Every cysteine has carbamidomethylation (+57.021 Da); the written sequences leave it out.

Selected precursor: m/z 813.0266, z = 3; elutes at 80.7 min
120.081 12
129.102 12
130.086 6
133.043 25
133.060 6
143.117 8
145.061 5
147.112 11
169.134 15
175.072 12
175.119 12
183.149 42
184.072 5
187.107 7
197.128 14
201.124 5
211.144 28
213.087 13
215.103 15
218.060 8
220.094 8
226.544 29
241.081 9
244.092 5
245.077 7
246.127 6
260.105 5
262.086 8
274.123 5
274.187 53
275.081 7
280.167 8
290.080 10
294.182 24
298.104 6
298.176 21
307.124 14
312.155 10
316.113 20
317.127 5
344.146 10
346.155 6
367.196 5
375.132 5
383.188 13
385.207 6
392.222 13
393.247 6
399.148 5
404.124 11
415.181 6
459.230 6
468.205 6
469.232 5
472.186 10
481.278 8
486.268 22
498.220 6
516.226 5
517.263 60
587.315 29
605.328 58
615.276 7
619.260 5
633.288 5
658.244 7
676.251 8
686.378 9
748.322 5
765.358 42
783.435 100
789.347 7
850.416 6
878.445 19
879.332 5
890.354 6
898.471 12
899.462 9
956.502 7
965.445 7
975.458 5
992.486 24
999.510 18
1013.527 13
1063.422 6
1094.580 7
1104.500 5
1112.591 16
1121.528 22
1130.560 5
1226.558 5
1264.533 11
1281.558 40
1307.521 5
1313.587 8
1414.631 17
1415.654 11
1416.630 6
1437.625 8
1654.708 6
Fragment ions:
175.119: y1 +R
274.187: y2 +V
486.268: y4 +PD
587.315: y5 +T
686.378: y6 +V
783.435: y7 +P
392.222: y7(2+)
898.471: y8 +D
999.510: y9 +T
1130.560: y10 +M
316.113: b3 +EEG
633.288: b6 +IGF
1307.521: b12
241.081: b2-H2O
298.104: b3-H2O
468.205: b5-H2O
615.276: b6-H2O
280.167: int(PVT-H2O)
298.176: int(PVT)
312.155: int(DPV)
375.132: int(MQD)
120.081: imm. F
Matches:
* EEGIGFMQDGNEMTDPVTPDVR: 99%
Chemical formula: C101H157N27O39S2
Share of listed intensity explained: 29%
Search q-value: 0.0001
From protein: Amidohydrolase, imidazolonepropionase (Ferpe_0662, H9UB97)
Protein positions: 68-89
Termini: one end was not made by the enzyme
Order taken from the database: E1-G3, I4-F6, M7-E12, P19-D20

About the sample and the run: The sample material stems from Fervidobacterium pennivorans DSM 9078. Experimental condition: strain: DSM 9078; genome: CP003260. Proteins were cut into peptides with trypsin. The instrument was Orbitrap Exploris 480.